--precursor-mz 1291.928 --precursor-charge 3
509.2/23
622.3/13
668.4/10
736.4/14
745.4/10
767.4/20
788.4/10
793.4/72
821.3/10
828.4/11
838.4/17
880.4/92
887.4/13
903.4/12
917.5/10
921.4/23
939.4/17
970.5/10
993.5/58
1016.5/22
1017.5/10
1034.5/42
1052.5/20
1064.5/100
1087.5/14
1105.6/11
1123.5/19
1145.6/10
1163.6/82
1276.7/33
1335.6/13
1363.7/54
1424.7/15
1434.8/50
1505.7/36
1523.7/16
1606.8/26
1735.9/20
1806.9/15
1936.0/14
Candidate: DAMGM[Oxidation]NMATIATEAVC[Carbamidomethyl]GVVEAETAASLVALSGNLC[Carbamidomethyl]SDK 45%; alternatively DAM[Oxidation]GMNMATIATEAVC[Carbamidomethyl]GVVEAETAASLVALSGNLC[Carbamidomethyl]SDK 40%; alternatively DAMGMNM[Oxidation]ATIATEAVC[Carbamidomethyl]GVVEAETAASLVALSGNLC[Carbamidomethyl]SDK 15%
Too few site-determining ions to place the modification firmly.
Ion assignments, taking the likeliest candidate:
y10 1064.5
y8 880.4
y11 1163.6
y7 793.4
y9 993.5
y13 1363.7
y14 1434.8
b20^2 or b10-H2O 1034.5
y15 1505.7
y12 1276.7
y16 1606.8
y4 509.2
b9-H2O 921.4
b10 1052.5
y17 1735.9
b7 767.4
b11 1123.5
b8 838.4
b9 939.4
b15 1523.7
y18 1806.9
b14 1424.7
y6 736.4
y19 1936.0
y5 622.3
b13-H2O 1335.6
b11-H2O 1105.6
y11-H2O 1145.6
b8-NH3 821.3

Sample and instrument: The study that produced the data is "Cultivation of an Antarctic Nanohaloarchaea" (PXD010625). Experimental condition: run type: fraction series; organism: Candidatus Nanohaloarchaeum antarcticus with Halorubrum lacusprofundi (enrichment co-culture); material: cells (whole cell protein extract); extract: SDS-PAGE gel slice, in-gel trypsin digest; fraction: gel slice below 52 kDa. Digested with trypsin. The data come from Orbitrap Fusion Lumos. The fragment scans are low resolution (about ±0.5 m/z).